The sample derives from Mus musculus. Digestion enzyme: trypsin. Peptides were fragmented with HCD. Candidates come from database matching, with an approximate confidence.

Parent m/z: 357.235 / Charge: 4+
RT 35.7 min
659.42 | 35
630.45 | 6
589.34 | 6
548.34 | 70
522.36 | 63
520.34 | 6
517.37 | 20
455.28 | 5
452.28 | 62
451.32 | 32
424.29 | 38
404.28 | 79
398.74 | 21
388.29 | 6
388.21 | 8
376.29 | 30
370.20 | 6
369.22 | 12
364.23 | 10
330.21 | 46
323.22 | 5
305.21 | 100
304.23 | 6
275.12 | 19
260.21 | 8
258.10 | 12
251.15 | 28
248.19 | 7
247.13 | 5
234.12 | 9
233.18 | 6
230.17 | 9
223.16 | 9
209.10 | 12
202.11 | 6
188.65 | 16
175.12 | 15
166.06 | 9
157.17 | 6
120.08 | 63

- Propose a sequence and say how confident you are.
  [TMTpro]-VLLHHAK[TMTpro] (99%)

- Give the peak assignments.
  m/z 305.21: intact tag
m/z 330.21: y3++
m/z 364.23: internal LLH
m/z 376.29: a1
m/z 388.21: internal LHH
m/z 398.74: y4++
m/z 404.28: b1
m/z 451.32: y1
m/z 455.28: y5++
m/z 517.37: b2
m/z 522.36: y2
m/z 630.45: b3
m/z 659.42: y3

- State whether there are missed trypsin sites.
  None present.

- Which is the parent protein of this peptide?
  Patatin-like phospholipase domain-containing protein 6 (Pnpla6, Q3TRM4), residues 509 to 515.